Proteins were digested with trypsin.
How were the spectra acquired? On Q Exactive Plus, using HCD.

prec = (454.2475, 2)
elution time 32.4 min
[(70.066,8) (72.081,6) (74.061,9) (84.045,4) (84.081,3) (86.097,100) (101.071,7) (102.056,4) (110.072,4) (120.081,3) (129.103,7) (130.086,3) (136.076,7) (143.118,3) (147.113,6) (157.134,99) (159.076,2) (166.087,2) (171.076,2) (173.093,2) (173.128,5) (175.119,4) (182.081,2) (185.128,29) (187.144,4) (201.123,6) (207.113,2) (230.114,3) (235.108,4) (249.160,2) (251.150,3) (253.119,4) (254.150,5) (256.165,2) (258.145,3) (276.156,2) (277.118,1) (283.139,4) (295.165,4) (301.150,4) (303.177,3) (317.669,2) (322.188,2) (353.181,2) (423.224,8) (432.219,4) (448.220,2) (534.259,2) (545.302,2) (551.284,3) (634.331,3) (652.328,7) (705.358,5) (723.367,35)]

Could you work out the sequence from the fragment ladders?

Precursor m/z 454.2475, charge 2+, neutral mass 906.480 Da.

y ions, from the C-terminus, starting at water plus a proton (19.018):
y1 147.113: +128.095 = K
y2 276.156: +129.043 = E
y3 423.224: +147.068 = F
y4 551.284: +128.060 = Q
y5 652.328: +101.044 = T
y6 723.367: +71.039 = A
Remainder from the last y ion to MH+: 184.12 = a gap, perhaps A + L/I

b-ion ladder, read starting at the N-terminus, from a single proton (1.007):
b2 185.128: +184.121 = a gap, perhaps A + L/I
b3 256.165: +71.037 = A

That gives (184.121 Da)ATQFEK; these steps do not settle the rest.

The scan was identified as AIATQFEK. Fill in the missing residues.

184.121 Da is AI, whose residues add up to 184.121.
Peptide mass: 906.481 Da (calculated).

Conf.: 99%
Ion assignments: 147.113 = y(1), 276.156 = y(2), 423.224 = y(3), 551.284 = y(4), 652.328 = y(5), 723.367 = y(6), 185.128 = b(2), 256.165 = b(3), 129.103 = y(1)-H2O, 130.086 = y(1)-NH3, 258.145 = y(2)-H2O, 534.259 = y(4)-NH3, 705.358 = y(6)-H2O, 353.181 = y(6)-H2O++, 157.134 = a(2), 173.093 = internal-AT, 230.114 = internal-TQ, 277.118 = internal-FE, 283.139 = internal-ATQ-H2O, 301.150 = internal-ATQ, 448.220 = internal-ATQF, 74.061 = imm(T), 84.045 = imm(E-H2O), 84.081 = imm(K-NH3), 86.097 = imm(L/I), 101.071 = imm(Q), 102.056 = imm(E), 120.081 = imm(F)